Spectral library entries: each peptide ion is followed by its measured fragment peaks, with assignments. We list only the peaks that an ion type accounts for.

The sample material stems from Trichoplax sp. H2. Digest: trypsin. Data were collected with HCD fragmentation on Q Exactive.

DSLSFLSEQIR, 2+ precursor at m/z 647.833
101.071	18 = immonium Q
102.055	25 = immonium E
120.081	100 = immonium F
175.070	13 = a2
175.118	26 = y1
203.066	23 = b2
288.203	20 = y2
298.139	33 = b3-H2O
316.150	8 = b3
385.170	16 = b4-H2O
416.260	6 = y3
545.307	5 = y4
632.335	37 = y5
745.421	33 = y6
892.481	35 = y7
979.516	46 = y8
ID confidence: near certain